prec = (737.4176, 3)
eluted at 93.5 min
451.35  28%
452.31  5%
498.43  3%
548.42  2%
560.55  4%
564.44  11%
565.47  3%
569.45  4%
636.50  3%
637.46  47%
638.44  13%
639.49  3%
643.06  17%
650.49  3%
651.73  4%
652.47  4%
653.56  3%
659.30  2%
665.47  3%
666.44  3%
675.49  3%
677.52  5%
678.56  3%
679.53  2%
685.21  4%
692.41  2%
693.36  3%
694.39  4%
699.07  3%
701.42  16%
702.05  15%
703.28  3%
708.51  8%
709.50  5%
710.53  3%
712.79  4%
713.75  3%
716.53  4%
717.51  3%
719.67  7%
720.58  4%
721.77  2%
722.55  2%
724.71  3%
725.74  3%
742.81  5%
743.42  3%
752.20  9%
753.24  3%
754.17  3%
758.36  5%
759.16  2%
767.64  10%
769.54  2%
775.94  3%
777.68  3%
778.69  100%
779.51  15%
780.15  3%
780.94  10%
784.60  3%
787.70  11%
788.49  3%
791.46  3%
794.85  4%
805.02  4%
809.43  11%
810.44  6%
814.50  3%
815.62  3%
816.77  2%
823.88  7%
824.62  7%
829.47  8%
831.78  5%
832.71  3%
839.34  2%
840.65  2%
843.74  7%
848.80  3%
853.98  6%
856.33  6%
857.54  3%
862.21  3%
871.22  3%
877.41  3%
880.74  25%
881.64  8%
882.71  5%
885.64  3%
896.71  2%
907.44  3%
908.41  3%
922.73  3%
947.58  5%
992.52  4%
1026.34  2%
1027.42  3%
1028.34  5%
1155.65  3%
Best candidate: (+304.21)-ILSDYGTTFVTAWK(+304.21)
Est. probability: 0.99
Calculated monoisotopic mass: 2209.2280 Da; Precursor error: +1.3 ppm; Intensity explained: 46%; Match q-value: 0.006; Source protein: Late secretory pathway protein AVL9 homolog (AVL9, Q8NBF6); Residues whose order the peaks leave open: I1-T8, F9-V10
Interpreted peaks:
m/z 778.69: b12-H2O++
m/z 637.46: y2
m/z 451.35: y1
m/z 880.74: b13++
m/z 643.06: b9-H2O++
m/z 701.42: b10++
m/z 638.44: y2 M+1
m/z 787.70: b12++
m/z 809.43: y4
m/z 752.20: b11++
m/z 708.51: y3
m/z 810.44: y4 M+1
m/z 452.31: y1 M+1
m/z 1155.65: b8

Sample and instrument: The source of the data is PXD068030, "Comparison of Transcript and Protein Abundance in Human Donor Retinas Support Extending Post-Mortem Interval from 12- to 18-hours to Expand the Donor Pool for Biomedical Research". The biological material was derived from Homo sapiens. For digestion, trypsin was used. How were the spectra acquired? On Orbitrap Eclipse, using CID. Fragments were measured at unit resolution, so match them within 0.5 m/z.